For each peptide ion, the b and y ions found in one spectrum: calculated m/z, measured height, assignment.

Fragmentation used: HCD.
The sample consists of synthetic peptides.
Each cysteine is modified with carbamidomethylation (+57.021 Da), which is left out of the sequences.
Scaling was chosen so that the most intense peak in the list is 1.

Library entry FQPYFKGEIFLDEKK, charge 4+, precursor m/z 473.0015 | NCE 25
(147.113,0.060)[y1]  (202.629,0.030)[y3^2]  (275.208,0.050)[y2]  (276.134,0.260)[b2]  (316.684,0.030)[y5^2]
(390.219,0.050)[y6^2]  (446.761,0.020)[y7^2]  (499.243,0.010)[b8^2]  (519.277,0.130)[y4]  (538.624,1.000)[y13^3]
(539.793,0.030)[y9^2]  (555.785,0.020)[b9^2]  (581.310,0.020)[y14^3]  (603.840,0.030)[y10^2]  (632.361,0.100)[y5]
(677.374,0.080)[y11^2]  (743.374,0.020)[b12^2]  (758.906,0.070)[y12^2]  (779.430,0.060)[y6]

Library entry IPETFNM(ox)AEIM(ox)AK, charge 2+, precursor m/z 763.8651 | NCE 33
(147.113,0.217)[y1]  (211.144,0.337)[b2]  (218.150,0.326)[y2]  (340.187,0.217)[b3]  (365.185,0.446)[y3]
(441.234,0.120)[b4]  (470.217,0.054)[y8^2]  (478.269,0.337)[y4]  (543.752,0.033)[y9^2]  (588.303,0.043)[b5]
(594.275,0.065)[y10^2]  (607.312,0.196)[y5]  (658.797,0.022)[y11^2]  (678.349,0.337)[y6]  (702.346,0.054)[b6]
(707.323,1.000)[y12^2]  (825.384,0.130)[y7]  (849.381,0.054)[b7]  (920.418,0.043)[b8]  (939.427,0.261)[y8]
(1049.461,0.174)[b9]  (1086.496,0.152)[y9]  (1162.545,0.043)[b10]  (1187.543,0.250)[y10]  (1316.586,0.130)[y11]
(1413.639,0.043)[y12]

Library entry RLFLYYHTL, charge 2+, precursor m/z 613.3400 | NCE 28
(132.102,0.010)[y1]  (233.150,0.140)[y2]  (370.208,0.120)[y3]  (417.261,0.020)[b3]  (497.269,0.530)[b7^2]
(530.345,0.060)[b4]  (533.272,0.030)[y4]  (547.793,0.630)[b8^2]  (693.408,0.270)[b5]  (696.335,0.010)[y5]
(856.472,1.000)[b6]  (993.531,0.200)[b7]

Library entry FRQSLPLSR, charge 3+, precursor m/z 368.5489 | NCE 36
(175.119,0.270)[y1]  (216.621,0.020)[b3^2]  (236.648,0.130)[y4^2]  (260.137,0.010)[b4^2]  (262.151,0.230)[y2]
(304.177,0.250)[b2]  (375.235,0.410)[y3]  (432.235,0.150)[b3]  (472.288,1.000)[y4]  (519.267,0.410)[b4]
(632.352,0.050)[b5]

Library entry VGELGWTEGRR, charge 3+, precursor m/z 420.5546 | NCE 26
(157.097,0.050)[b2]  (175.119,0.020)[y1]  (286.140,0.030)[b3]  (309.670,0.010)[y5^2]  (388.242,0.010)[y3]
(402.709,0.020)[y6^2]  (431.220,0.150)[y7^2]  (487.762,0.200)[y8^2]  (543.272,0.030)[b10^2]  (552.283,0.190)[y9^2]
(580.794,1.000)[y10^2]

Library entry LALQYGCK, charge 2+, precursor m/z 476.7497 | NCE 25
(147.113,0.030)[y1]  (185.128,0.540)[b2]  (298.213,0.090)[b3]  (307.143,0.030)[y2]  (328.147,0.020)[y5^2]
(364.165,0.140)[y3]  (384.689,0.300)[y6^2]  (420.208,0.030)[y7^2]  (426.271,0.040)[b4]  (527.228,0.470)[y4]
(589.334,0.020)[b5]  (655.287,0.410)[y5]  (768.371,1.000)[y6]  (839.408,0.470)[y7]

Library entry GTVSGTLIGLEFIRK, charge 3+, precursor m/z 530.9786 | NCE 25
(159.076,0.100)[b2]  (258.145,0.020)[b3]  (345.177,0.040)[b4]  (431.761,0.010)[y7^2]  (488.303,0.030)[y8^2]
(544.845,0.030)[y9^2]  (563.366,0.020)[y4]  (595.369,0.040)[y10^2]  (623.880,0.340)[y11^2]  (667.396,1.000)[y12^2]
(692.409,0.030)[y5]  (716.930,0.500)[y13^2]  (862.515,0.090)[y7]  (975.599,0.030)[y8]

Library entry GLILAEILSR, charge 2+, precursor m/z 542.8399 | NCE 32
(171.113,0.160)[b2]  (175.119,0.050)[y1]  (262.151,0.110)[y2]  (284.197,0.400)[b3]  (375.235,0.100)[y3]
(397.281,0.040)[b4]  (468.318,0.020)[b5]  (488.319,0.170)[y4]  (597.361,0.020)[b6]  (617.362,0.360)[y5]
(688.399,1.000)[y6]  (801.483,0.840)[y7]  (914.567,0.140)[y8]